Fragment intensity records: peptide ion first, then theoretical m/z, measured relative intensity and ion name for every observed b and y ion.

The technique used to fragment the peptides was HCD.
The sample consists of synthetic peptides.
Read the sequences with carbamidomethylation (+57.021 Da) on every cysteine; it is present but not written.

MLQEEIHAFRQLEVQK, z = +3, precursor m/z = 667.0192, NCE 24
147.113: 12% = y1
245.132: 24% = b2
275.171: 4% = y2
373.190: 9% = b3
374.240: 5% = y3
502.233: 4% = b4
524.301: 5% = y8++
559.819: 5% = y9++
628.349: 14% = y10++
631.276: 3% = b5
684.891: 16% = y11++
749.412: 23% = y12++
813.409: 9% = b13++
813.934: 65% = y13++
862.943: 8% = b14++
877.963: 100% = y14++
881.419: 3% = b7
926.972: 7% = b15++
934.505: 23% = y15++

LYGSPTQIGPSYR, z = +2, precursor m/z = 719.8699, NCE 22
175.119: 6% = y1
277.155: 54% = b2
334.176: 18% = b3
338.182: 4% = y2
410.719: 1% = y7++
421.208: 51% = b4
425.214: 1% = y3
461.243: 1% = y8++
509.769: 66% = y9++
518.261: 2% = b5
522.267: 24% = y4
553.285: 18% = y10++
579.289: 100% = y5
581.796: 35% = y11++
619.309: 4% = b6
663.328: 32% = y12++
692.373: 31% = y6
747.367: 12% = b7
820.431: 10% = y7
860.451: 26% = b8
917.473: 7% = b9
921.479: 6% = y8
1018.532: 94% = y9
1101.557: 1% = b11
1105.564: 7% = y10
1162.585: 56% = y11
1264.621: 2% = b12
1325.648: 2% = y12

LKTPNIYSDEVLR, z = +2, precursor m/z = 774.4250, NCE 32
175.119: 18% = y1
242.186: 40% = b2
343.234: 23% = b3
516.314: 10% = y4
603.312: 15% = y10++
653.836: 15% = y11++
717.883: 8% = y12++
881.436: 34% = y7
994.520: 13% = y8
1108.563: 13% = y9
1205.616: 100% = y10
1306.664: 26% = y11

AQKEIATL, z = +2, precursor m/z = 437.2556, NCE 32
132.102: 100% = y1
200.103: 44% = b2
233.150: 91% = y2
285.666: 1% = b5++
304.187: 3% = y3
321.184: 2% = b6++
328.198: 11% = b3
371.708: 4% = b7++
401.737: 1% = y7++
417.271: 1% = y4
457.241: 38% = b4
570.325: 27% = b5
641.362: 33% = b6
674.408: 35% = y6
742.409: 12% = b7

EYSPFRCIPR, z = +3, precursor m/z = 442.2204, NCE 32
136.589: 1% = y2++
175.119: 8% = y1
272.172: 17% = y2
293.113: 1% = b2
351.197: 8% = y5++
385.256: 2% = y3
424.732: 36% = y6++
473.258: 100% = y7++
516.774: 81% = y8++
545.286: 7% = y4
598.306: 9% = y9++
701.388: 1% = y5

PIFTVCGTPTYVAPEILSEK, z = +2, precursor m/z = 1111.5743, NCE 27
147.113: 1% = y1
211.144: 16% = b2
276.155: 1% = y2
358.213: 19% = b3
363.187: 11% = y3
459.260: 24% = b4
476.271: 10% = y4
558.329: 13% = b5
589.356: 4% = y5
673.864: 1% = y12++
718.359: 9% = b6
775.381: 3% = b7
815.451: 47% = y7
832.914: 3% = y15++
876.428: 20% = b8
886.488: 33% = y8
985.556: 11% = y9
1006.506: 4% = y18++
1074.529: 1% = b10
1148.620: 7% = y10
1237.592: 3% = b11
1249.667: 4% = y11
1336.661: 6% = b12
1346.720: 100% = y12
1407.698: 11% = b13
1447.768: 12% = y13
1504.789: 30% = y14
1664.820: 45% = y15
1763.888: 8% = y16
1864.936: 5% = y17

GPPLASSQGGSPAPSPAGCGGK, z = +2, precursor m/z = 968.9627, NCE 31
147.113: 4% = y1
155.081: 13% = b2
204.134: 7% = y2
252.134: 15% = b3
261.156: 20% = y3
365.218: 30% = b4
421.186: 16% = y4
436.255: 43% = b5
478.208: 36% = y5
523.287: 12% = b6
549.245: 8% = y6
610.320: 7% = b7
646.298: 92% = y7
733.330: 12% = y8
738.378: 15% = b8
786.857: 2% = y18++
795.400: 3% = b9
830.383: 100% = y9
852.421: 6% = b10
891.926: 23% = y20++
901.420: 10% = y10
939.453: 28% = b11
940.452: 9% = y21++
998.472: 82% = y11
1085.504: 16% = y12
1107.543: 33% = b13
1142.526: 17% = y13
1199.547: 39% = y14
1291.628: 16% = b15
1327.606: 8% = y15
1414.638: 19% = y16
1459.718: 6% = b17
1501.670: 32% = y17
1572.707: 19% = y18
1676.770: 2% = b19

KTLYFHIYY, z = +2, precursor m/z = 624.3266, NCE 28
182.081: 18% = y1
230.150: 10% = b2
343.234: 4% = b3
345.145: 100% = y2
395.716: 75% = b6++
452.258: 62% = b7++
458.229: 4% = y3
506.297: 8% = b4
533.790: 63% = b8++
595.287: 19% = y4
653.366: 17% = b5
742.356: 13% = y5
790.425: 92% = b6
903.509: 98% = b7
905.419: 18% = y6
1018.503: 27% = y7
1066.572: 8% = b8
1119.551: 36% = y8

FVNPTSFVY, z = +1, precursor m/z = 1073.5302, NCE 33
247.144: 67% = b2
281.150: 20% = y2
361.187: 100% = b3
458.240: 10% = b4
515.250: 4% = y4
559.287: 11% = b5
646.320: 47% = b6
713.350: 79% = y6
793.388: 36% = b7
827.393: 5% = y7
892.456: 11% = b8

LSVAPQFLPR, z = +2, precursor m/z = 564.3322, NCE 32
175.119: 2% = y1
201.123: 14% = b2
272.172: 9% = y2
300.192: 12% = b3
330.695: 1% = y5++
371.229: 4% = b4
379.221: 39% = y6++
385.256: 4% = y3
414.740: 5% = y7++
532.324: 12% = y4
660.383: 8% = y5
743.409: 1% = b7
757.436: 100% = y6
828.473: 34% = y7
927.541: 16% = y8
1014.573: 12% = y9

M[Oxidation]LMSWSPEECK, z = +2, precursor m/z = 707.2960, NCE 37
147.113: 12% = y1
261.127: 50% = b2
307.143: 52% = y2
392.167: 31% = b3
436.186: 8% = y3
662.281: 100% = y5
749.313: 38% = y6
1022.425: 31% = y8
1153.465: 12% = y9

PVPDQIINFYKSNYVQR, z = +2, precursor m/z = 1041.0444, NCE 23
175.119: 1% = y1
197.128: 1% = b2
537.267: 1% = b5
650.351: 4% = b6
679.352: 1% = y5
763.435: 5% = b7
766.384: 5% = y6
836.944: 8% = y13++
894.457: 3% = y14++
894.479: 3% = y7
942.984: 100% = y15++
992.518: 4% = y16++
1024.546: 4% = b9
1057.542: 5% = y8
1204.611: 2% = y9
1315.704: 4% = b11
1318.654: 4% = y10
1431.738: 4% = y11

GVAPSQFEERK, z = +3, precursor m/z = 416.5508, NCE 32
147.113: 8% = y1
157.097: 75% = b2
228.134: 9% = b3
303.214: 11% = y2
354.687: 3% = y5++
418.717: 7% = y6++
432.257: 23% = y3
462.233: 30% = y7++
510.759: 99% = y8++
546.278: 35% = y9++
561.299: 27% = y4
708.367: 66% = y5
836.426: 33% = y6
923.458: 100% = y7
1020.511: 6% = y8